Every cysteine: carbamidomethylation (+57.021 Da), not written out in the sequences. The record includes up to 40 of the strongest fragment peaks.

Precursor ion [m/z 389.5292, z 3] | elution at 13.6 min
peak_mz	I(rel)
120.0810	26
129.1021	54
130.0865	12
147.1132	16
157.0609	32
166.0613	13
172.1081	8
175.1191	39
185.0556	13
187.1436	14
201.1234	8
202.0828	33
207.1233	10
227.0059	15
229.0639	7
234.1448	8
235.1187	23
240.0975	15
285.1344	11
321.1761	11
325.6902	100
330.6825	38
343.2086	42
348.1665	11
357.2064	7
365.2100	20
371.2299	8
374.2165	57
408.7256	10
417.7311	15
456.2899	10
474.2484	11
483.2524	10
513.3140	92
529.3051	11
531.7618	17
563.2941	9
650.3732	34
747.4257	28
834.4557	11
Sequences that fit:
* SNMSPHGLPAR	99%
PTMs: none | Protein: Metastasis-associated protein MTA1 (MTA1, Q13330) | Protein's organism: Homo sapiens | Precursor neutral mass: 1165.566 Da
Assignments:
175.1191,y1
343.2086,y3
172.1081,y3^2+
456.2899,y4
513.3140,y5
650.3732,y6
325.6902,y6^2+
747.4257,y7
374.2165,y7^2+
834.4557,y8
417.7311,y8^2+
483.2524,y9^2+
202.0828,b2
408.7256,y8-H2O^2+
474.2484,y9-H2O^2+
531.7618,y10-NH3^2+
185.0556,b2-NH3
207.1233,internal-PH-CO
235.1187,internal-PH

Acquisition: Taxonomy: Homo sapiens. The proteins had been digested by trypsin. Recorded with HCD fragmentation (instrument: Orbitrap Exploris 480).